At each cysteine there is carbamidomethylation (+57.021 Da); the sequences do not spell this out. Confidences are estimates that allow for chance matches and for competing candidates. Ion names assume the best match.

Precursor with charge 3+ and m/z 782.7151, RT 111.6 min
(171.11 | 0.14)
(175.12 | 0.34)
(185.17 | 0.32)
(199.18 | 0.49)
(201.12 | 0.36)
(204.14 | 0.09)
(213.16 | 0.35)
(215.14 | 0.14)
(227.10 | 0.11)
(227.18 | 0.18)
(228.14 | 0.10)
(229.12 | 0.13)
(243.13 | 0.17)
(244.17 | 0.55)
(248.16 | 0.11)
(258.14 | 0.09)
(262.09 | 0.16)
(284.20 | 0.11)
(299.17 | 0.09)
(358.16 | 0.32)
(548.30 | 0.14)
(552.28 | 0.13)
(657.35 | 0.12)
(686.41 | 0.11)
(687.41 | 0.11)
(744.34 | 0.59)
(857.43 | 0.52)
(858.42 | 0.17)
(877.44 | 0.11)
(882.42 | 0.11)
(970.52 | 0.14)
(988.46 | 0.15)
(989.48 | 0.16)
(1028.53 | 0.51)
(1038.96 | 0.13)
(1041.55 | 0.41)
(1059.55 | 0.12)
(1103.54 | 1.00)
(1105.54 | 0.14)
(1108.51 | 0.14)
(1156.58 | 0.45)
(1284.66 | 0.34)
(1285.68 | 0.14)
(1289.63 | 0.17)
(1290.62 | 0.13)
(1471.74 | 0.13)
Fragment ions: b2 at 171.11 | y1 at 175.12 | internal GVT at 258.14 | y5 at 744.34 | y6 at 857.43 | y7 at 970.52 | y15(2+) at 988.46 | y16(2+) at 1038.96 | y8 at 1041.55 | y18-17(2+) at 1108.51 | y9 at 1156.58 | y10 at 1284.66
Likeliest peptide: IGVTCTDEWKDALLCFYVR
Match confidence: 0.99
Calculated monoisotopic mass: 2345.1184 Da
Share of listed intensity explained: 32%
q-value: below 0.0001
Source protein: Putative 3-methyladenine DNA glycosylase (IGS65_007405, A0AAX1K203)

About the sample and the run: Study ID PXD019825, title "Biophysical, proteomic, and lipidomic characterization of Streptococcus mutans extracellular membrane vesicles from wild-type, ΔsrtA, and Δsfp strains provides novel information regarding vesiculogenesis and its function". In terms of species, the sample is from Streptococcus mutans serotype C. The sample: material: cytoplasmic membrane; medium: Terleckyj defined medium; genotype: srtA deletion. Digestion of the proteins employed trypsin. Instrument | Q Exactive HF.